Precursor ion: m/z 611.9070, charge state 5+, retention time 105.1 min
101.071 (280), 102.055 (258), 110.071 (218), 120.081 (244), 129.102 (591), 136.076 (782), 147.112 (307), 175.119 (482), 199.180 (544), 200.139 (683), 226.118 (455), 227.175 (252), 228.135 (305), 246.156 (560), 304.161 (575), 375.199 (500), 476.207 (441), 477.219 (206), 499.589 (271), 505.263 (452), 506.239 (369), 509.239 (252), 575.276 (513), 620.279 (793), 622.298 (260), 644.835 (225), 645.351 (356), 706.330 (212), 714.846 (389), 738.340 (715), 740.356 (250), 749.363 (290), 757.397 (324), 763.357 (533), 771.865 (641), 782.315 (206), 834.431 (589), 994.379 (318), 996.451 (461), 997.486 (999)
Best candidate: RTYEEGLKHEANNPQLKEGLQNMEAR
Estimated confidence: probable
Competing matches: none
From protein: Stress-induced-phosphoprotein 1 (STIP1, P31948)
Neutral mass: 3054.499 Da
Order not shown by the fragments: R1-E10, A11-N12, P14-Q15, L16-Q21
Assignments: 175.119 (y1) | 246.156 (y2) | 375.199 (y3) | 506.239 (y4) | 620.279 (y5) | 644.835 (y11²⁺) | 757.397 (y13²⁺) | 505.263 (y13³⁺) | 622.298 (b10²⁺) | 714.846 (b12²⁺) | 771.865 (b13²⁺) | 706.330 (b12-NH3²⁺) | 763.357 (b13-NH3²⁺) | 101.071 (Imm-Q) | 102.055 (Imm-E) | 110.071 (Imm-H) | 136.076 (Imm-Y)

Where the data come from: In terms of species, the sample is from Homo sapiens. Conditions of this sample: material: cell line; strain: OVCA433. Digested with trypsin. The data were collected using HCD fragmentation.